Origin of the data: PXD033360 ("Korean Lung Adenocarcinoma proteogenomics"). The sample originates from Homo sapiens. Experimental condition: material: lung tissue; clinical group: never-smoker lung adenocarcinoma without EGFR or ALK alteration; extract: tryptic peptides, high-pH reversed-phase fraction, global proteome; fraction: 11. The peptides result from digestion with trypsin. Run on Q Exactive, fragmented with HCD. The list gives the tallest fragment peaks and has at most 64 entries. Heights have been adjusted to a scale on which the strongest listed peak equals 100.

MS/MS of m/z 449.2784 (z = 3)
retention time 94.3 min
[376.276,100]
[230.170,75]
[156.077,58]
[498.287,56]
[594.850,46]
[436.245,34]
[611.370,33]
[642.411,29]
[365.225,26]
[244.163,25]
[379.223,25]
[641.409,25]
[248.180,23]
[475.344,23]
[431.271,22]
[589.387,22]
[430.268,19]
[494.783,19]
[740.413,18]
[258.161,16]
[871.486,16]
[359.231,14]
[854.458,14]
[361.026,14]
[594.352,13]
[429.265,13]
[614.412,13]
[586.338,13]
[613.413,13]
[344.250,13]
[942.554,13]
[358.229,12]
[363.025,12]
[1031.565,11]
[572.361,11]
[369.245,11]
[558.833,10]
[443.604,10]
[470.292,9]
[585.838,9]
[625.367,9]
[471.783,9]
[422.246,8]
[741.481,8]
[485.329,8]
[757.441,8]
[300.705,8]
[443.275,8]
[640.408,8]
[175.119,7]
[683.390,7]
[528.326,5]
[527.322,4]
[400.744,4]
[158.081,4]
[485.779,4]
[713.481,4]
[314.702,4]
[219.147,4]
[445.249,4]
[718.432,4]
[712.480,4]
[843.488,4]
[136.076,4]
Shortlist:
1) [TMT6plex]-RELENVK[TMT6plex] (confidence 0.99)
Modifications: a TMT 6/10/11-plex tag on the N-terminus and a TMT 6/10/11-plex tag on K7
Bonds covered: 5 of 6
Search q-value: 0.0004
Protein: Uveal autoantigen with coiled-coil domains and ankyrin repeats (UACA, Q9BZF9)
Position in protein: 669-675
Taxon: Homo sapiens
Stretches of unproven order: R1-E2
Annotation: 230.170 intact tag, 258.161 b2++, 314.702 b3++, 376.276 y1, 379.223 b4++, 436.245 b5++, 443.275 prec-H2O+++, 443.604 prec-NH3+++, 475.344 y2, 485.779 b6++, 498.287 b2-NH3, 572.361 y3-NH3, 589.387 y3, 611.370 b3-NH3, 718.432 y4, 740.413 b4-NH3, 757.441 b4, 843.488 a5, 854.458 b5-NH3, 871.486 b5, 942.554 y6-H2O